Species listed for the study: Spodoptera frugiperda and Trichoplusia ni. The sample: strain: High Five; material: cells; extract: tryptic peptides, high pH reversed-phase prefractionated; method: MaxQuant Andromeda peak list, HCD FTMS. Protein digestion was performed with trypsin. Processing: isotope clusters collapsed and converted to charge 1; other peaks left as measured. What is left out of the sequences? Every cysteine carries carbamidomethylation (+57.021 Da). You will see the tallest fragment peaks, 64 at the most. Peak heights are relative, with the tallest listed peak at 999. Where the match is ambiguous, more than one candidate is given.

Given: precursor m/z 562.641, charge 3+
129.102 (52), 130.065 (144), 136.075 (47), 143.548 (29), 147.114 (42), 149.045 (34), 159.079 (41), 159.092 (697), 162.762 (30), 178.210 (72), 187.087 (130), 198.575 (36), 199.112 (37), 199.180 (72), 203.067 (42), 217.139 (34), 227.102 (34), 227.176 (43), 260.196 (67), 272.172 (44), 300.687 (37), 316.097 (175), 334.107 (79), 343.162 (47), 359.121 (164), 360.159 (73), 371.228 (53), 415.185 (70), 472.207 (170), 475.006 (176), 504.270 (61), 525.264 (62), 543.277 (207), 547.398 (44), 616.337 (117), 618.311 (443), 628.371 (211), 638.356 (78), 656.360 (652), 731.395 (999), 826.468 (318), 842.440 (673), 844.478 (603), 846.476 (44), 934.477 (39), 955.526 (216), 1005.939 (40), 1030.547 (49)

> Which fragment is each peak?
147.114 -> y1 +K | 260.196 -> y2 +I | 504.270 -> y4 +DE | 618.311 -> y5 +N | 731.395 -> y6 +L | 844.478 -> y7 +L | 1030.547 -> y8 +W | 371.228 -> b3 +KIE | 543.277 -> b5 +GD | 656.360 -> b6 +I | 842.440 -> b7 +W | 955.526 -> b8 +L | 129.102 -> y1-18 | 826.468 -> y7-18 | 525.264 -> b5-18 | 638.356 -> b6-18 | 628.371 -> a6 | 199.180 -> LL-28 internal | 227.176 -> LL internal | 343.162 -> LND internal | 359.121 -> NDE internal | 415.185 -> IEGD internal | 472.207 -> LNDE internal | 159.092 -> imm(W)

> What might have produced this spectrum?
KIEGDIWLLNDEIK - 0.99

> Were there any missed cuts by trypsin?
Yes; the enzyme missed 1, after K1.

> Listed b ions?
b3, b5, b6, b7 and b8.

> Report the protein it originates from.
Large ribosomal subunit protein mL49 (LOC113503914, A0A7E5WME9, Trichoplusia ni), residues 168 to 181.

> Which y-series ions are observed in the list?
y1, y2, y4, y5, y6, y7 and y8.